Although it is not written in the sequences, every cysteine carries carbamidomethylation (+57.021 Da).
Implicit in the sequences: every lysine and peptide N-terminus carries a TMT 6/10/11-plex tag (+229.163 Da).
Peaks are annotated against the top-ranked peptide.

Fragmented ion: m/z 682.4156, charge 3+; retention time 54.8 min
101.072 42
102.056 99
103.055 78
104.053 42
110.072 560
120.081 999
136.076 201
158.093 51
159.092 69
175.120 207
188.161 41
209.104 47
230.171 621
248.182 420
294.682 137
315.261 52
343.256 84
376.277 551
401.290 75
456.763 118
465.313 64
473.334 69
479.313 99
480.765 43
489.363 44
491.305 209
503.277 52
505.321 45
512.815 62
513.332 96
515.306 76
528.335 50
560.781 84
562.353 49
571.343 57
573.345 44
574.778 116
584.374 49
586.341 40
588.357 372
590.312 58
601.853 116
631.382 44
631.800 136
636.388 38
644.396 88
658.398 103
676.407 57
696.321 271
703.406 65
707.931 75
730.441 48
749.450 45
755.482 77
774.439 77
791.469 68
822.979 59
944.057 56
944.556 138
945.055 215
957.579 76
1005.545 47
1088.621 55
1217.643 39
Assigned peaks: 175.120 = y1, 401.290 = y3, 631.382 = y5, 957.579 = y9, 1088.621 = y10, 343.256 = b1, 479.313 = b4++, 573.345 = b6++, 601.853 = b7++, 658.398 = b8++, 707.931 = b9++, 822.979 = b11++, 158.093 = y1-NH3, 749.450 = b10-H2O++, 315.261 = a1, 676.407 = parent-H2O+++, 101.072 = imm. Q, 102.056 = imm. E, 104.053 = imm. M, 230.171 = tag ion
Hits:
1) LKQEMGGIVTELIR (confidence 99%)
PTMs: only the fixed ones
Mass error: +6.3 ppm
Matched intensity: 25%
Cleavages seen: 9 of 13
From protein: CD82 antigen (CD82, P27701)
Residues: 113-126
Protein's organism: Homo sapiens
Measured neutral mass: 2044.225 Da
Order not fixed by the main ion series: K2-E4, T10-E11

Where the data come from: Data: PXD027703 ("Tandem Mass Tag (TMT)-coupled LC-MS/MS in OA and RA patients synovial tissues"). The sample originates from Homo sapiens. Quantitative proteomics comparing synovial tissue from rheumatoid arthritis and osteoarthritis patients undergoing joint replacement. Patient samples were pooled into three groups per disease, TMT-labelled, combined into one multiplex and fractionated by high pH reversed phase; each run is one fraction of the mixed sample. Experimental condition: run type: fraction series; material: synovial tissue; mixed groups: rheumatoid arthritis pools and osteoarthritis pools; extract: high pH reversed-phase peptide fraction. Digested with trypsin. Acquisition: HCD on Q Exactive.